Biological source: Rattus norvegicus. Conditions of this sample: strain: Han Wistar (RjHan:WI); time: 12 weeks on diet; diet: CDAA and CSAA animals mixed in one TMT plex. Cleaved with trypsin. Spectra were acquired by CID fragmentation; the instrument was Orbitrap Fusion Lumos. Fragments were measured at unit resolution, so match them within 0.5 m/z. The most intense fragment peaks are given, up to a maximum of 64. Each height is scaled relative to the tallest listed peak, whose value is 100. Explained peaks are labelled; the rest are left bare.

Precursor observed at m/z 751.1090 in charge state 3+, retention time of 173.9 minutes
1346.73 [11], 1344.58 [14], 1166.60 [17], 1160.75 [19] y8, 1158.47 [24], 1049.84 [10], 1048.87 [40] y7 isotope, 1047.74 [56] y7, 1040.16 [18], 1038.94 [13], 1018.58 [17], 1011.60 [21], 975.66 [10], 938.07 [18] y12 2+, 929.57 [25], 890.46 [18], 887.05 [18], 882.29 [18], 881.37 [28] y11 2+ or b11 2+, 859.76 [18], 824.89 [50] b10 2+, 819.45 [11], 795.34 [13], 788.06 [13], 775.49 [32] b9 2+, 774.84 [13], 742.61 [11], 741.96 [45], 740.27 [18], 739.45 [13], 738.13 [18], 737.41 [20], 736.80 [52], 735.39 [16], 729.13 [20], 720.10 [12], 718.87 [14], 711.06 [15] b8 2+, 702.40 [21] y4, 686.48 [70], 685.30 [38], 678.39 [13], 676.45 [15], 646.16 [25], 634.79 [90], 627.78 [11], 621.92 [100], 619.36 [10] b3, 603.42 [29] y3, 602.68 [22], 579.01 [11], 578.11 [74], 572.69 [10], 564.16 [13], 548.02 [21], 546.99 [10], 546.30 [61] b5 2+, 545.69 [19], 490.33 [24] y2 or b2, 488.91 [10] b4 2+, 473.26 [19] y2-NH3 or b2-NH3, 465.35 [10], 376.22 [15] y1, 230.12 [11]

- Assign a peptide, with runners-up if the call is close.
  (+229.16)-FLEK(+229.16)DISEEVLNK(+229.16)
How sure: 0.99

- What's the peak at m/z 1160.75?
  m/z 1160.75 is identified as y8, representing the last 8 residues (ISEEVLNK), charge 1+.

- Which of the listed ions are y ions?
  y1, y3, y4, y7, y8 and y12.

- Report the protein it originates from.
  Sulfotransferase 1C1 (Sult1c1, P50237), residues 219 to 231 (shared; other genes: 1).

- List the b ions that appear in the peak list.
  b3, b4, b5, b8, b9 and b10.